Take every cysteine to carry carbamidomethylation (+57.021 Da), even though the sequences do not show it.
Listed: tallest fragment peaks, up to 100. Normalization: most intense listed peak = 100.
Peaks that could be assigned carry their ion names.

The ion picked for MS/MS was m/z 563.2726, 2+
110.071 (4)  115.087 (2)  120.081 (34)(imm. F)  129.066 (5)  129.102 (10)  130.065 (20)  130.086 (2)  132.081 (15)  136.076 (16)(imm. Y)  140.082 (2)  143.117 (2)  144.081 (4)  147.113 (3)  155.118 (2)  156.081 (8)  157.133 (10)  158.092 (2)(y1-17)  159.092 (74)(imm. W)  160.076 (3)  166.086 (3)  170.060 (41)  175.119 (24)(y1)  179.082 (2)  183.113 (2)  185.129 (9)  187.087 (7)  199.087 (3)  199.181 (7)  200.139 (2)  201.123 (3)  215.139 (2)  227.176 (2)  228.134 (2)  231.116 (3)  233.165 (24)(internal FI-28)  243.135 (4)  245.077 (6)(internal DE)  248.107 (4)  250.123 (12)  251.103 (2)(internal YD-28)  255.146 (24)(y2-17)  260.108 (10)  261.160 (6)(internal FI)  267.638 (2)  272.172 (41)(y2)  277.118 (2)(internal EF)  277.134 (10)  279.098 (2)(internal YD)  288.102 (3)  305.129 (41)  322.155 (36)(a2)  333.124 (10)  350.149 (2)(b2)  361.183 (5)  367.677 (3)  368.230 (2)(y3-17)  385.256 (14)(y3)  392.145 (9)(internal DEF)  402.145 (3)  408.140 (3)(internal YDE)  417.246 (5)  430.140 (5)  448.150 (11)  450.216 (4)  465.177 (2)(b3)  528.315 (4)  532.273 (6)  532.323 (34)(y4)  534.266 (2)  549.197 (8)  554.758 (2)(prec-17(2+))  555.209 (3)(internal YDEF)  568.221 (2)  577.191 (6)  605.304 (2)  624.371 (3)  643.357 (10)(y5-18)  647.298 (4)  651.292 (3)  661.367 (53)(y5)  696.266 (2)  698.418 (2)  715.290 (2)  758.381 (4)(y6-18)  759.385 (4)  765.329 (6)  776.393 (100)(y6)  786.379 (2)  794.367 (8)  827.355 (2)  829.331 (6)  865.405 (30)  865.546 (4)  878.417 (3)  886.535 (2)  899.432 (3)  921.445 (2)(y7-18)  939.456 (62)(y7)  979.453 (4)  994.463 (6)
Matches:
#1 WYDEFIPR [very high]
Calculated monoisotopic mass: 1124.5291 Da | Precursor mass error: +1.4 ppm | Precursor neutral mass: 1124.531 Da | Stretches of unproven order: none

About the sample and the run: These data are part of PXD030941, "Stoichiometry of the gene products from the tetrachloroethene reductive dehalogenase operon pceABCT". Sample source (organism): Dehalobacter restrictus. The proteins underwent trypsin digestion. Recorded with HCD fragmentation (instrument: Orbitrap Exploris 480).